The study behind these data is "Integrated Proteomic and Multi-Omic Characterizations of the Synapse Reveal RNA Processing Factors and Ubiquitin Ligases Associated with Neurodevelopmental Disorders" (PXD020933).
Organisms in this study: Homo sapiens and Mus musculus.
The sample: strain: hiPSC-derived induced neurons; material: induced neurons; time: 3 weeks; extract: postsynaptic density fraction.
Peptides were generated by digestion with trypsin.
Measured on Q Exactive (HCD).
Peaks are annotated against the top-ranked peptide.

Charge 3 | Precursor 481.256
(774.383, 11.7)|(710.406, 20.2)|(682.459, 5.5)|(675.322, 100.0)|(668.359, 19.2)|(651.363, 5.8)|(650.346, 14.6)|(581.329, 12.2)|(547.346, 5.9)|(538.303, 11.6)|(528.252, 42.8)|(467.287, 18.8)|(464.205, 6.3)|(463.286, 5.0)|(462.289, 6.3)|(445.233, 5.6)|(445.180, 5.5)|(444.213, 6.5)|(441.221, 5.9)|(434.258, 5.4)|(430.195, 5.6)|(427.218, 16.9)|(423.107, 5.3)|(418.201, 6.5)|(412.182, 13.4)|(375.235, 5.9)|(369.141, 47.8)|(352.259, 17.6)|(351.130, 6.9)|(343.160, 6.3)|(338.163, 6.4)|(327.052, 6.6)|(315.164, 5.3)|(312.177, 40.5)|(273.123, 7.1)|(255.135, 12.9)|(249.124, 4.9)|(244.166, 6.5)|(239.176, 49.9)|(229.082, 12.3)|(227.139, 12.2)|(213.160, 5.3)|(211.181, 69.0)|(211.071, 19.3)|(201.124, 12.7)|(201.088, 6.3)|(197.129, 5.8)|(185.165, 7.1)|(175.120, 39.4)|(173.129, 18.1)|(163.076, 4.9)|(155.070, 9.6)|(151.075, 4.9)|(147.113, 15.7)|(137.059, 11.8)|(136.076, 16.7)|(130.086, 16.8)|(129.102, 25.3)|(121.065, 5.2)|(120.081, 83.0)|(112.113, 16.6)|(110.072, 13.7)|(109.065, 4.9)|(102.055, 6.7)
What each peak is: y1 +R 175.120 | y2 +H 312.177 | y3 +E 441.221 | y4 +S 528.252 | y5 +F 675.322 | y5^2 338.163 | y6 +V 774.383 | b2 +[+26.0157]-IV 239.176 | b3 +L 352.259 | b4 +D 467.287 | b5 +N 581.329 | b6 +S 668.359 | b6-H2O 650.346 | a1 112.113 | a2 211.181 | int. VL-CO 185.165 | int. VL 213.160 | int. LDN 343.160 | int. LDNS 430.195 | Imm-E 102.055 | Imm-H 110.072 | Imm-F 120.081
Proposed sequence: [+26.0157]-IVLDNSVFSEHR - fairly high
Theoretical neutral mass: 1440.7361 Da
Intensity explained: 57%
Neutral mass: 1440.746 Da
Order taken from the database: I1-V2